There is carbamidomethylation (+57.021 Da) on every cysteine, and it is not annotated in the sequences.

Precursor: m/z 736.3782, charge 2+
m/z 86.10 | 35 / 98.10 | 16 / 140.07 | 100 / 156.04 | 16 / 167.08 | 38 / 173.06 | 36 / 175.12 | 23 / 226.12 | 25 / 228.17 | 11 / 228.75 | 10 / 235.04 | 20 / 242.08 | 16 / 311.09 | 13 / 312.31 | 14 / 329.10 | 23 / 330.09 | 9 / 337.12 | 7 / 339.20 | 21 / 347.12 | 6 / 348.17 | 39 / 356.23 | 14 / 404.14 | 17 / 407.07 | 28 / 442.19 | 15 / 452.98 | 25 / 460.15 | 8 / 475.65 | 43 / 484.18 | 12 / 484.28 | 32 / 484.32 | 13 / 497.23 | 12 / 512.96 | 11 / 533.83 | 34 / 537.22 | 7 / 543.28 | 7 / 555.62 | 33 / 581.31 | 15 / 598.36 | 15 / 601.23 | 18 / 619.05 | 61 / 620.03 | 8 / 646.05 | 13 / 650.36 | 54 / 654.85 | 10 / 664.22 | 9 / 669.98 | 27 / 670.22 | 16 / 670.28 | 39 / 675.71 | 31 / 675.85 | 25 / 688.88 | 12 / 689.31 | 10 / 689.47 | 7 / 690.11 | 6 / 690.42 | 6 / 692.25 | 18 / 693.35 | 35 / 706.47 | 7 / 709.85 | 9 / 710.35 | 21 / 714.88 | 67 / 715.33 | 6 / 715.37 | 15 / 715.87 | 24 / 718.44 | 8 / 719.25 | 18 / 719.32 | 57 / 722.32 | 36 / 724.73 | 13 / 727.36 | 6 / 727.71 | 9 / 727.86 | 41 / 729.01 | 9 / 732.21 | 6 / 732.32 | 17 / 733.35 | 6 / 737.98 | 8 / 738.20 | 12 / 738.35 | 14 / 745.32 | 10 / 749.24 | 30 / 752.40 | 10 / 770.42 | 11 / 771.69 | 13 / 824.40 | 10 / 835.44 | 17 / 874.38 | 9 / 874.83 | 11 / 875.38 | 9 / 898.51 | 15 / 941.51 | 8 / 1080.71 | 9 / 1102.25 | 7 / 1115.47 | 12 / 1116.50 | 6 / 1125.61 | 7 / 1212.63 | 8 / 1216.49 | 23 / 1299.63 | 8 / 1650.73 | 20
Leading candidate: (carb)-ESSLNKGDNPIVR, leaning
Observed mass: 1470.742 Da
Interpreted peaks: 86.10 = imm. L/I | 173.06 = b1 | 242.08 = b2-18 | 329.10 = b3-18 | 347.12 = b3 | 442.19 = b4-18 | 484.32 = y4 | 598.36 = y5 | 650.36 = y12^2+ | 727.36 = parent-18^2+ | 727.86 = parent-17^2+ | 752.40 = y7-18 | 770.42 = y7 | 874.38 = b8 | 875.38 = b8 isotope | 898.51 = y8

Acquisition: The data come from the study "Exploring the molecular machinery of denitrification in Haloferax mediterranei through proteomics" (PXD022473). Sampled organism(s): Haloferax mediterranei ATCC 33500. Sample details: strain: R-4 (ATCC 33500); material: membrane fraction (detergent micelles); genotype: wild type; treatment: anaerobic with 50 mM nitrate (denitrifying); time: 6 days anaerobic incubation; medium: 20% salt water with 0.5% yeast extract; extract: Triton X-100 solubilised membrane proteins; method: reversed-phase peptide LC, positive ESI QTOF, Auto MS/MS. The proteins had been digested by trypsin. Frag. method: CID.